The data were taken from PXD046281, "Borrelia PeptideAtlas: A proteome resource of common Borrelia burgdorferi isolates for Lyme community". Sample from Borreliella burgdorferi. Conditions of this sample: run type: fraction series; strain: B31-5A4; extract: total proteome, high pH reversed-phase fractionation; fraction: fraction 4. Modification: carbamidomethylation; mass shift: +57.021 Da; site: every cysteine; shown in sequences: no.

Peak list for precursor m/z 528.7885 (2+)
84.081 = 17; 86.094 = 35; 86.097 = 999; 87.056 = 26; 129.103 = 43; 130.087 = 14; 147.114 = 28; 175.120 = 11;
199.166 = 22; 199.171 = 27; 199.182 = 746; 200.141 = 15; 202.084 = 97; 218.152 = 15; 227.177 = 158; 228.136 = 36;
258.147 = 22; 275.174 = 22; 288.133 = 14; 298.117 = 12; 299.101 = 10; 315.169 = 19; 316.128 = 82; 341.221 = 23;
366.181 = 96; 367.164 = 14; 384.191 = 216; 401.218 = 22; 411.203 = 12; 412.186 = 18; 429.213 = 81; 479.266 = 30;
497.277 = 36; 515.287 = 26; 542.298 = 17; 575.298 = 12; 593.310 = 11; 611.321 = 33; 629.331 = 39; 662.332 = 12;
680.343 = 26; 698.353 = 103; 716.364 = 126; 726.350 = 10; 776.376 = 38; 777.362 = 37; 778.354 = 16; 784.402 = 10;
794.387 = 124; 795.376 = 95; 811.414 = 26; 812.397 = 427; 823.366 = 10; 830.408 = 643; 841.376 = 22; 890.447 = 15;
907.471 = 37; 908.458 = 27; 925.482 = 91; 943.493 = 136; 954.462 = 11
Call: IINYYKN(+0.98)K - 0.98
Modified residues: deamidation on N7; Formula: C50H77N11O14; Calculated monoisotopic mass: 1055.5651 Da; Mass error: -2.6 ppm; Matched intensity: 58%; Backbone bonds with an ion: 4 of 7; Order not fixed by the main ion series: Y4-N7
Peak assignments: 84.081 K-NH3 immonium | 86.097 L/I immonium | 87.056 N immonium | 129.103 y1-H2O | 130.087 y1-NH3 | 147.114 y1 | 199.182 a2 | 200.141 internal IN-CO | 227.177 b2 | 228.136 internal IN | 341.221 b3 | 716.364 y5 | 830.408 y6 | 943.493 y7